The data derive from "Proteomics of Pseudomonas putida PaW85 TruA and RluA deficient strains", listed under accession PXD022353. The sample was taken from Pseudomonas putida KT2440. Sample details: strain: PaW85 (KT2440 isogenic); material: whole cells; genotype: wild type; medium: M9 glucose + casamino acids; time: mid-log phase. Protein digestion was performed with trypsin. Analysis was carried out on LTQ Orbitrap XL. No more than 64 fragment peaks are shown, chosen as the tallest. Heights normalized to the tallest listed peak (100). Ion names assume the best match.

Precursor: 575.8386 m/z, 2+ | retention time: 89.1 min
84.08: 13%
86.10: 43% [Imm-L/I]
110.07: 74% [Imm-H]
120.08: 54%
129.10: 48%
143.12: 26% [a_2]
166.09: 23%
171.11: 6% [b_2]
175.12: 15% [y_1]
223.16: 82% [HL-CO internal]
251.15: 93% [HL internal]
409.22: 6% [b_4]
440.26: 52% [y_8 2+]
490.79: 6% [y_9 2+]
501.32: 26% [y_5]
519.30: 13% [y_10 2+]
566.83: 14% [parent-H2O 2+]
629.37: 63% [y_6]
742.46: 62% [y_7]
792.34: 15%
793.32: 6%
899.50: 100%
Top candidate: LGTHLQGLVGR
Conf.: confident
Modifications: none | Mass error: +0.7 ppm | Explained intensity: 69% | Cleavages seen: 7 of 10 | Protein: Methyl-accepting chemotaxis protein McpQ (mcpQ, Q88D09) | Residues: 625-635 | Protein's organism: Pseudomonas putida | Neutral mass: 1149.663 Da | Order taken from the database: G7-G10